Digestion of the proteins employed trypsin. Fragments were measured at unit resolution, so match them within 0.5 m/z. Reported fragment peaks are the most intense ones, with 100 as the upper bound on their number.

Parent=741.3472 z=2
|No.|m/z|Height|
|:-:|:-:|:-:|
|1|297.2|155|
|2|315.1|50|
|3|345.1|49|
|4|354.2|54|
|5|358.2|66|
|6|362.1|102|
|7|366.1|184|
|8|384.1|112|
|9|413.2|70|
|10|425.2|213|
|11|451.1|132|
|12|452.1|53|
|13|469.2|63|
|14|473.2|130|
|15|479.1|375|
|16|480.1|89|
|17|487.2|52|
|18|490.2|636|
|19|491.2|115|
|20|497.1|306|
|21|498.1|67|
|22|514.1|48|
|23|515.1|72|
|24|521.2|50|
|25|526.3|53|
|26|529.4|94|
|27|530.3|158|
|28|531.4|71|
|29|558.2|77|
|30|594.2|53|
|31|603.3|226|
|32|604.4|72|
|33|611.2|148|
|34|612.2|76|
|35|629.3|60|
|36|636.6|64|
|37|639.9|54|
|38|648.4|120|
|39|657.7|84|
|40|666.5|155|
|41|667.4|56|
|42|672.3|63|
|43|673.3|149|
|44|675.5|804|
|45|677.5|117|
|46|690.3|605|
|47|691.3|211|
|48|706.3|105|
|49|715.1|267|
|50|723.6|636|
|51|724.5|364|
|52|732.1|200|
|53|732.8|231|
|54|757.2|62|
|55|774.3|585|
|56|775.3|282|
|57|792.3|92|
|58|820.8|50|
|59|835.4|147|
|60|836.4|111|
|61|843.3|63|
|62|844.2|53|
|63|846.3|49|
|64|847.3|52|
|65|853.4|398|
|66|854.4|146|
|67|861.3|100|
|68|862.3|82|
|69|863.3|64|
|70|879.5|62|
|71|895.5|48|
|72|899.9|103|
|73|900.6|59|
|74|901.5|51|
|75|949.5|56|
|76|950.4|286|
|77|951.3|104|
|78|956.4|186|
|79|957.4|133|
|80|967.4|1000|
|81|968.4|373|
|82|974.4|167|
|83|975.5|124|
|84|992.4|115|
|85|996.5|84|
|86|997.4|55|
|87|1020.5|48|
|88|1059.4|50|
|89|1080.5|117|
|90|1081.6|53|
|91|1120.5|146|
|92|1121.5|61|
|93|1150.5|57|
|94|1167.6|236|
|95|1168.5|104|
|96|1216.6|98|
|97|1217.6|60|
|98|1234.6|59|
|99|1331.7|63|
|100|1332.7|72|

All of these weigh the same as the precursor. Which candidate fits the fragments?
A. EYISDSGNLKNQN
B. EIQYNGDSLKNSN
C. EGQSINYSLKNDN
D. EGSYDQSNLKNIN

Result: C, EGQSINYSLKNDN. Matches among the b and y ions: 3 for A, 4 for B, 18 for C and 5 for D.

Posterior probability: 99%
Marked peaks:
362.1,y(3)
490.2,y(4)
603.3,y(5)
690.3,y(6)
853.4,y(7)
967.4,y(8)
1080.5,y(9)
1167.6,y(10)
648.4,y(11)++
315.1,b(3)
515.1,b(5)
629.3,b(6)
792.3,b(7)
992.4,b(9)
1120.5,b(10)
1234.6,b(11)
675.5,b(12)++
345.1,y(3)-NH3
473.2,y(4)-NH3
672.3,y(6)-H2O
673.3,y(6)-NH3
835.4,y(7)-H2O
949.5,y(8)-H2O
950.4,y(8)-NH3
1150.5,y(10)-NH3
297.2,b(3)-H2O
384.1,b(4)-H2O
497.1,b(5)-H2O
611.2,b(6)-H2O
774.3,b(7)-H2O
861.3,b(8)-H2O
974.4,b(9)-H2O
1216.6,b(11)-H2O
1331.7,b(12)-H2O
1332.7,b(12)-NH3
487.2,a(5)
491.2,y(4) isotope
604.4,y(5) isotope
691.3,y(6) isotope
854.4,y(7) isotope
951.3,y(8)-NH3 isotope
968.4,y(8) isotope
975.5,b(9)-H2O isotope
1081.6,y(9) isotope
1121.5,b(10) isotope
1168.5,y(10) isotope